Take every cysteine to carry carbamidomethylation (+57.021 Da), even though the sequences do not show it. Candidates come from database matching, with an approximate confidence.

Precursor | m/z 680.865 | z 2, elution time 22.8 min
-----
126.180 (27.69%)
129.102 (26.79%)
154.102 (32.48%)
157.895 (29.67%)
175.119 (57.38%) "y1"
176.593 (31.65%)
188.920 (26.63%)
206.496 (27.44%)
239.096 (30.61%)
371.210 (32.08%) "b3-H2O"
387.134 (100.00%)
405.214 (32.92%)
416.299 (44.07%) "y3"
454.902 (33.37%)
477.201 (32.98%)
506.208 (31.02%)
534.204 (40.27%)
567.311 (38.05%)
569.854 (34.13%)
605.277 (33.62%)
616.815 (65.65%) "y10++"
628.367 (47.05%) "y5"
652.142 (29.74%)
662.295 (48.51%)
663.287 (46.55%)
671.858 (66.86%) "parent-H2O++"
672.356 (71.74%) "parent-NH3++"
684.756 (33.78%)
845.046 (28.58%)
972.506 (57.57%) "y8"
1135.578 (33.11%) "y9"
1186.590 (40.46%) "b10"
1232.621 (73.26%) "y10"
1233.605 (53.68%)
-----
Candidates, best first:
1. KPYTDQPDIKR - 99%
Source protein: Processing protease (BATR1942_06235, A0ABM5LWW2); Protein's organism: Bacillus atrophaeus; Precursor neutral mass: 1359.715 Da

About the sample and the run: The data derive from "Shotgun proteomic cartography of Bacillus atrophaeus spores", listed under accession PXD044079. The sample comes from Bacillus atrophaeus ATCC 9372. Conditions of this sample: strain: ATCC 9372; material: spores; extract: SDS-PAGE single band, trypsin digest. The protein sample was treated with trypsin for digestion. Instrument: Q Exactive HF.